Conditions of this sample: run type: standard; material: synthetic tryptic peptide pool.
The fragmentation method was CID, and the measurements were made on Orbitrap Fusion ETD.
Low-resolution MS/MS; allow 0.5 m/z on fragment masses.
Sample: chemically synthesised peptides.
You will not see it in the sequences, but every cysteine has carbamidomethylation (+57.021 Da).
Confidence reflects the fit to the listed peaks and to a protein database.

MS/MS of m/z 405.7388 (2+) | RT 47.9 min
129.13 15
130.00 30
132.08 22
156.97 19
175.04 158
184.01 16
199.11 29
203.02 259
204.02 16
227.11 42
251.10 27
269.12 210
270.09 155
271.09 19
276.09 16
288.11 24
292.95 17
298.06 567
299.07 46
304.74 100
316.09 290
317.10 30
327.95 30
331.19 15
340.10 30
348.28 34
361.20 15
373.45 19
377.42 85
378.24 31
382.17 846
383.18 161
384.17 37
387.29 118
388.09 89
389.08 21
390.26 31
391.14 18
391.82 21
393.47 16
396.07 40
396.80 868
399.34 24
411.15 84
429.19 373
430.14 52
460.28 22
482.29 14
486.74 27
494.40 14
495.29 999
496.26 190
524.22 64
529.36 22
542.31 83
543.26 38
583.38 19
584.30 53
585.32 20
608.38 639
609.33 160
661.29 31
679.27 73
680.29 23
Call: DSLLIHL
Confidence in the match: high, 99%
Chemical formula: C37H63N9O11 | Precursor error: -2.0 ppm | Explained intensity: 83% | Bonds covered: 6 of 6 | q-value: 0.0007 | Precursor neutral mass: 809.463 Da
Peak assignments: y1 132.08 | y2 269.12 | y3 382.17 | y4 495.29 | y5 608.38 | y5²⁺ 304.74 | y6²⁺ 348.28 | b2 203.02 | b3 316.09 | b4 429.19 | b5 542.31 | b6 679.27 | y2-H2O 251.10 | b3-H2O 298.06 | b4-H2O 411.15 | b5-H2O 524.22 | b6-H2O 661.29 | a2 175.04 | a3 288.11 | precursor-H2O²⁺ 396.80 | y3 isotope 383.18 | b4 isotope 430.14 | y4 isotope 496.26 | b5 isotope 543.26 | y5 isotope 609.33 | b6 isotope 680.29